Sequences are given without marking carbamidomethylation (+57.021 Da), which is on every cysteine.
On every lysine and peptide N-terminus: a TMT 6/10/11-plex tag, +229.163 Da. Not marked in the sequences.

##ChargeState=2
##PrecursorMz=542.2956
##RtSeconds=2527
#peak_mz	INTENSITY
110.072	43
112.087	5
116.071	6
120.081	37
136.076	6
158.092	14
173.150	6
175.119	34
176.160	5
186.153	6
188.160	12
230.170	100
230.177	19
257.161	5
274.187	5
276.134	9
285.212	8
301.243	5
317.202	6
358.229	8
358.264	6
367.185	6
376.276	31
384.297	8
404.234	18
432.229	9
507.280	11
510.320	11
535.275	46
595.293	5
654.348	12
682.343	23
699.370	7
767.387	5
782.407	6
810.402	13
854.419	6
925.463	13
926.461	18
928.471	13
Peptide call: SSMFQVR (99%)
Mods: only the fixed ones
Formula: C44[13C]4H79N12[15N]O13S
Monoisotopic mass: 1082.5746 Da
Explained intensity: 56%
Cleavages seen: 6 of 6
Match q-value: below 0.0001
Species: Homo sapiens
Peak assignments: 175.119 (y1 +R), 274.187 (y2 +V), 767.387 (y6), 317.202 (b1 +S), 404.234 (b2 +S), 535.275 (b3 +M), 682.343 (b4 +F), 810.402 (b5 +Q), 158.092 (y1-NH3), 257.161 (y2-NH3), 507.280 (a3), 654.348 (a4), 782.407 (a5), 112.087 (imm R-NH3), 120.081 (imm F), 230.170 (intact tag)

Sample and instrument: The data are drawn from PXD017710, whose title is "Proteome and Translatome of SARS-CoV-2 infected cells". Species: Homo sapiens. Experimental condition: run type: fraction series; material: cells; fraction: 7. Peptides were generated by digestion with trypsin. Instrument = Q Exactive HF; fragmentation = HCD.